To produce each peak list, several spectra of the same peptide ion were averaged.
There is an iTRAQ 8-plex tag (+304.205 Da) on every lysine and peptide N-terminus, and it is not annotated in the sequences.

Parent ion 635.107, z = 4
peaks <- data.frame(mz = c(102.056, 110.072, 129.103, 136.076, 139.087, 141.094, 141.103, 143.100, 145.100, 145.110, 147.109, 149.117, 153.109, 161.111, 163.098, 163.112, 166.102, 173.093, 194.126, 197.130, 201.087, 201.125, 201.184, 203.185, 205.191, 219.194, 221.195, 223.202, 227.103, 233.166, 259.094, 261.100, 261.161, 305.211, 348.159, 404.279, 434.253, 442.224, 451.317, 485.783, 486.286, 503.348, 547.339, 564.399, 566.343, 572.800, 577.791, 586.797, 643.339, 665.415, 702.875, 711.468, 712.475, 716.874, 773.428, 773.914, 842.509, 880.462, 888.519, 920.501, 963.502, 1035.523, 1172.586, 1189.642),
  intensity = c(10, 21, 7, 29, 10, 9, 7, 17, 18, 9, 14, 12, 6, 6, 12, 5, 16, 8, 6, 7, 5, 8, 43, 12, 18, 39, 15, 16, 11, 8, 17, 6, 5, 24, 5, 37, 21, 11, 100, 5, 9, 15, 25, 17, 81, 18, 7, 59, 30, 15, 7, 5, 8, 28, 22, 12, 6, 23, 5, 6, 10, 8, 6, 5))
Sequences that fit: {"VVSGGTDN[+0.9840]HLFLVDLVDK": "very high, 99%"}
Chemical formula: C100[13C]14H185N27[15N]2O35
Theoretical neutral mass: 2536.3998 Da
Intensity explained: 45%
Protein: Serine hydroxymethyltransferase (glyA, P0A825)
Residues the ladder does not order: S3-D7, L12-D14
Labelled peaks:
Imm-H 110.072
internal LF-CO 233.166
internal LF 261.161
whole tag 305.211
b1 404.279
y1 451.317
b2 503.348
y2 566.343
b9-H2O 2+ 577.791
b9 2+ 586.797
b10 2+ 643.339
y3 665.415
b11 2+ 716.874
b14 2+ 880.462
b7 920.501
b8 1035.523
b9 1172.586

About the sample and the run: Material from Escherichia coli was analysed. Fragmentation | HCD.